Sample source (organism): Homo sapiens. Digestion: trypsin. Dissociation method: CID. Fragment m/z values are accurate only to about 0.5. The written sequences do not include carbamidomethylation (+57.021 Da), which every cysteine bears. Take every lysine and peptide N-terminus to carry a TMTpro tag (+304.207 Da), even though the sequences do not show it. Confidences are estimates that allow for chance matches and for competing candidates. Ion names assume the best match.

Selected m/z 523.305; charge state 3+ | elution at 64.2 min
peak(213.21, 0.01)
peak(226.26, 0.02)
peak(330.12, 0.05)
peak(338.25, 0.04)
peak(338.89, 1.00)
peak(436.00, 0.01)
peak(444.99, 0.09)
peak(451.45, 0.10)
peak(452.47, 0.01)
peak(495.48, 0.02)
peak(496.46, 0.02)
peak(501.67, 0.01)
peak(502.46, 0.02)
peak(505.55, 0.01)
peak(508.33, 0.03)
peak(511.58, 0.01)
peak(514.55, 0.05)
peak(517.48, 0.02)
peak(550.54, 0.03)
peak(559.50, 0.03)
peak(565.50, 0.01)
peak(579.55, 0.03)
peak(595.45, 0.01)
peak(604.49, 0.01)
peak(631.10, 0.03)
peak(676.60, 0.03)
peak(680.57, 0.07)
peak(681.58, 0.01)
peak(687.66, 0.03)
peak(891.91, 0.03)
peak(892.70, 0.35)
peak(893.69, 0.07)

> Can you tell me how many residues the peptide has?
8 residues in total.

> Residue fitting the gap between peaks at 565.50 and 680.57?
It works out to 115.07, which fits aspartate (D) (residue mass 115.03).

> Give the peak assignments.
mz,ion
451.45,y1
579.55,y2
676.60,y3
338.89,y3^2
444.99,y5^2
502.46,y6^2
565.50,b2
680.57,b3
892.70,b5
495.48,b6^2
559.50,b7^2
550.54,b7-H2O^2
452.47,y1 M+1
681.58,b3 M+1
893.69,b5 M+1

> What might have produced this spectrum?
LFDPDPQK [very high, 99%]

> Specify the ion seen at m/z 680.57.
The peak at m/z 680.57 is the ion b3, which here means the first 3 residues (LFD), charge 1+.

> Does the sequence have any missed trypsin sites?
Zero.

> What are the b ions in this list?
b2, b3, b5, b6 and b7.